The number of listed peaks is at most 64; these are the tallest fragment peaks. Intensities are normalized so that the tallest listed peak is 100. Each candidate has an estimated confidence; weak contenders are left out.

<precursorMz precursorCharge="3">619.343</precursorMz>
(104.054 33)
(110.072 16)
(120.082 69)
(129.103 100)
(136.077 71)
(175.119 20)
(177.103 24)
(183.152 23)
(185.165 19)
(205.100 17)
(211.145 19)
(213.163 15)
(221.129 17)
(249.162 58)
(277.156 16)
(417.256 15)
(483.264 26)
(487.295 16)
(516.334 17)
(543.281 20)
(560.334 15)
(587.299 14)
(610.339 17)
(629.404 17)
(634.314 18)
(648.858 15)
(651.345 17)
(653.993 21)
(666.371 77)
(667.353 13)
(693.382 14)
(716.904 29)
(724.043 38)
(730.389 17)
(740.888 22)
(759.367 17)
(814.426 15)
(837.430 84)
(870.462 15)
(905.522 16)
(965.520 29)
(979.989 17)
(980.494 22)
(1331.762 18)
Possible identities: {"YIFTPDTLEFLVKGGR": 0.99}
Modified residues: none | Formula: C88H134N20O24 | Calculated mass: 1854.9880 Da | Bond coverage: 9 of 15 | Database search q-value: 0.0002 | Protein match: DegV domain-containing protein CPE0026 (DEACI_2597, A0A8S0XC30) | Protein's organism: Acididesulfobacillus acetoxydans | Observed mass: 1855.007 Da | Order not shown by the fragments: Y1-I2, P5-D6, T7-L8, E9-F10, K13-G15
Assignments: 120.08: immonium F, 136.08: immonium Y, 175.12: y1, 249.16: a2, 277.16: b2, 417.26: y4, 516.33: y5, 560.33: y10++, 629.40: y6, 666.37: y12++, 716.90: y13++, 905.52: y8

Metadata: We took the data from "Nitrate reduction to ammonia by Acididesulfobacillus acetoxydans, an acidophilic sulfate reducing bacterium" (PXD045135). Species sampled: Acididesulfobacillus acetoxydans. Digest: trypsin. MS instrument: Orbitrap Exploris 480 | fragmentation: HCD.